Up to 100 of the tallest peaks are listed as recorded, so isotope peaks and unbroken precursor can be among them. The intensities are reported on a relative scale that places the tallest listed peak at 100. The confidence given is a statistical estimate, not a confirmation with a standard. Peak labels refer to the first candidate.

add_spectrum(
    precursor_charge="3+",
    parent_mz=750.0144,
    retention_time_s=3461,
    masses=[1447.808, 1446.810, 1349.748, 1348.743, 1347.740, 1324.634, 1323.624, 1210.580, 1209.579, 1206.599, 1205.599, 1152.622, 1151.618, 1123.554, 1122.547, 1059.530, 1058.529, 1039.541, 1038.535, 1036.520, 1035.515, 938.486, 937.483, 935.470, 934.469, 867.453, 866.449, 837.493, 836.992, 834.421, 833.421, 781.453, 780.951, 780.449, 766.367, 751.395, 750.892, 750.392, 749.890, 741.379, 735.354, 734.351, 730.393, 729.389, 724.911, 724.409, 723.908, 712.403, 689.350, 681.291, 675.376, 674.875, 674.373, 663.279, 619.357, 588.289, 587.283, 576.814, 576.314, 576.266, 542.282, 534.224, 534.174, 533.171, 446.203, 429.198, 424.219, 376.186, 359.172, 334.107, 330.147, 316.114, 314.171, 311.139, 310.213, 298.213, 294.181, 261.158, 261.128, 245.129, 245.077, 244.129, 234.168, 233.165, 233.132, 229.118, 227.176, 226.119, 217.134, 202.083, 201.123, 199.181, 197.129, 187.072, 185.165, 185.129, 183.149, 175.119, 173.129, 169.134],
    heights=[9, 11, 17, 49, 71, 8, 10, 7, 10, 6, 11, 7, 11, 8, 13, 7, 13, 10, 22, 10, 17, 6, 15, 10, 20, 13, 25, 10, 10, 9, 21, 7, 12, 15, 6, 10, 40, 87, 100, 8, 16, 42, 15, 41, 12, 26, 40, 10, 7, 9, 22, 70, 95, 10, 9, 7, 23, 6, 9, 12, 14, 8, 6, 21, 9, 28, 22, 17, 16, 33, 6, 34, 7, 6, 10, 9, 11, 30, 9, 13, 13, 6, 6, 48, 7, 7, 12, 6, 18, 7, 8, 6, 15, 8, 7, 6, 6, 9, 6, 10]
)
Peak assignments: 187.072: b2, 244.129: y2-NH3, 261.158: y2, 334.107: b3, 359.172: internal-PFN, 424.219: y3, 446.203: internal-PFNS, 534.224: b5, 587.283: y4, 588.289: y4 M+1, 663.279: b6-H2O, 681.291: b6, 734.351: y5, 735.354: y5 M+1, 833.421: y6, 834.421: y6 M+1, 934.469: y7, 935.470: y7 M+1, 1035.515: y8, 1036.520: y8 M+1, 1122.547: y9, 1123.554: y9 M+1, 1209.579: y10, 1210.580: y10 M+1, 1323.624: y11, 1324.634: y11 M+1
Sequence: GEM[Oxidation]LSFPFNSSTTVFYYNK, probability 99%
Modifications: oxidation on M3
Formula: C104H146N22O32S
Theoretical neutral mass: 2247.0194 Da
Precursor mass error: +0.9 ppm
Backbone bonds with an ion: 14 of 18
Protein's organism: Cupriavidus necator
Likely co-fragmented peptide: FLDEALIVPVLTAHPTEVQR, charge 3, m/z 750.08; its peaks: 175.119: y1, 376.186: b3, 576.266: b5, 689.350: b6, 729.389: y6, 866.449: y7, 937.483: y8, 1038.535: y9, 1151.618: y10, 1347.740: y12, 1446.810: y13

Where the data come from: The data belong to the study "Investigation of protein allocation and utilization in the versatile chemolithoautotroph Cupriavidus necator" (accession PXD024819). Sample: Cupriavidus necator H16. Protease used: trypsin. The instrument was Q Exactive HF, and the fragmentation method was HCD.